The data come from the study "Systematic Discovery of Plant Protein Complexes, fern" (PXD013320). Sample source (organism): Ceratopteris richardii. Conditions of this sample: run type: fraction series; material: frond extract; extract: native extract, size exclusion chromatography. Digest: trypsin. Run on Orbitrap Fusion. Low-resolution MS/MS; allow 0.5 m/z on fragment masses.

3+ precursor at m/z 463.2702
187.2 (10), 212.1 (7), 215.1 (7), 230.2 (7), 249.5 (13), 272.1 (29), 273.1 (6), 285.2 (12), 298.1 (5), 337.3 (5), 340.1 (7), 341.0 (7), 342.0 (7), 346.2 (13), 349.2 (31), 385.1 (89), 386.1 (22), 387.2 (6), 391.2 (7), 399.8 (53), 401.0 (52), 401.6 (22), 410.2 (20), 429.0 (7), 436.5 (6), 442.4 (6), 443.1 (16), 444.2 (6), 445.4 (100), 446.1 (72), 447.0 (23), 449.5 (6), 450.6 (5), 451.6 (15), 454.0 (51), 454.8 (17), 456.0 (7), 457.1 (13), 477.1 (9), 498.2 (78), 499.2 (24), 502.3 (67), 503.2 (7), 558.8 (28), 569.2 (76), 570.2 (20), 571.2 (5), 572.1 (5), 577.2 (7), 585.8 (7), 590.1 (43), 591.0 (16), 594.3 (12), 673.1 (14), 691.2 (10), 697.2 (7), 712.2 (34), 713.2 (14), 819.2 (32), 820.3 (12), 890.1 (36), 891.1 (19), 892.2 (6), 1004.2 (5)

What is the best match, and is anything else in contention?
ISEFITQAILPR
Estimated confidence: high, 99%

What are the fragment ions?
272.1 y2+
385.1 y3+
498.2 y4+
249.5 y4++
569.2 y5+
285.2 y5++
697.2 y6+
349.2 y6++
399.8 y7++
594.3 y10++
477.1 b4+
590.1 b5+
691.2 b6+
346.2 b6++
819.2 b7+
410.2 b7++
890.1 b8+
445.4 b8++
502.3 b9++
558.8 b10++
457.1 precursor-H2O+++
386.1 y3+ isotope
499.2 y4+ isotope
570.2 y5+ isotope
591.0 b5+ isotope
820.3 b7+ isotope
891.1 b8+ isotope